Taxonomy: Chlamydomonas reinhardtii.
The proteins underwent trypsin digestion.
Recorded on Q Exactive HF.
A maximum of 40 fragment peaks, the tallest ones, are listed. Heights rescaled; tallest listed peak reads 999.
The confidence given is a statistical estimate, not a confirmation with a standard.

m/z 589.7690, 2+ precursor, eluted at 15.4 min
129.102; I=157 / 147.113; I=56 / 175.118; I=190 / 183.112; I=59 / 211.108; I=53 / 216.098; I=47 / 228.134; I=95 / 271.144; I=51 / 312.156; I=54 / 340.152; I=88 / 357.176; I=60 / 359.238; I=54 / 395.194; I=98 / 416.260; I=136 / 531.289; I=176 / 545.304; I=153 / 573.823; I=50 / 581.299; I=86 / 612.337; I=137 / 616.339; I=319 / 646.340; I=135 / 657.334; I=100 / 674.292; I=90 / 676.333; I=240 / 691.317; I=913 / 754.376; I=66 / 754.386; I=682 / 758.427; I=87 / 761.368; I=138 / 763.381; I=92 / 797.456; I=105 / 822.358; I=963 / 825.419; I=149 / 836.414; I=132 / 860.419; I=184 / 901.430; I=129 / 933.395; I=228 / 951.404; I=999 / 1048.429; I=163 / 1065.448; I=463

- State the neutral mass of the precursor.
  It is 1177.523 Da, since (m/z − 1.00728) × 2 gives that value.

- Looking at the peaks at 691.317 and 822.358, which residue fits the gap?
  The residue mass of methionine (M) is 131.040, which matches the gap of 131.041.

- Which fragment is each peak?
  951.404 y7
822.358 y6
691.317 y5
1065.448 y8
933.395 y7-18
175.118 y1
531.289 y4
1048.429 y8-17
416.260 y3
228.134 b2
674.292 y5-17
340.152 b3-17
357.176 b3
211.108 b2-17

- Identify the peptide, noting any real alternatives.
  LNEMC[+57.0215]DQLR - firm

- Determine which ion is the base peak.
  Identity of m/z 951.404: y7 - the last 7 residues (EMCDQLR), charge 1+.

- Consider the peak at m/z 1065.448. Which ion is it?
  Ion y8 is the peak at m/z 1065.448: the last 8 residues (NEMCDQLR), charge 1+.